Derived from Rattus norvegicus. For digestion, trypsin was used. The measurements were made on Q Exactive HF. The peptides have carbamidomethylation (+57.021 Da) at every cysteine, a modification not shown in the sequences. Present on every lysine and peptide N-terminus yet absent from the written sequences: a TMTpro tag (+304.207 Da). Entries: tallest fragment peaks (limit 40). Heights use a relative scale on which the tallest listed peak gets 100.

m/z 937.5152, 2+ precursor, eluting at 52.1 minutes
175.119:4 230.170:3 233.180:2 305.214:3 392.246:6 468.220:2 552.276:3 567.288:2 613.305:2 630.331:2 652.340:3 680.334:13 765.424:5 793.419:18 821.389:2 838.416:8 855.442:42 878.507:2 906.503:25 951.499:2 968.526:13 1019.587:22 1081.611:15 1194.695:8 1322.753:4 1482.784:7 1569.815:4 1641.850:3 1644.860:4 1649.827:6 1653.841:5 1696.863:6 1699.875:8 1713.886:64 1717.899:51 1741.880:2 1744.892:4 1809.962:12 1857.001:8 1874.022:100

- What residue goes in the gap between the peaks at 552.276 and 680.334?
  The match is glutamine (Q): gap 128.058, residue mass 128.059.

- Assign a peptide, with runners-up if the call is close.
  * SCQIIIPQNQVNR	99%

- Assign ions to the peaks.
  175.119 -> y1, 305.214 -> intact tag, 392.246 -> b1, 468.220 -> internal-PQNQ, 552.276 -> b2, 567.288 -> internal-PQNQV, 613.305 -> y5-NH3, 630.331 -> y5, 652.340 -> a3, 680.334 -> b3, 765.424 -> a4, 793.419 -> b4, 838.416 -> y7-NH3, 855.442 -> y7, 878.507 -> a5, 906.503 -> b5, 951.499 -> y8-NH3, 968.526 -> y8, 1019.587 -> b6, 1081.611 -> y9, 1194.695 -> y10, 1322.753 -> y11, 1482.784 -> y12, 1874.022 -> precursor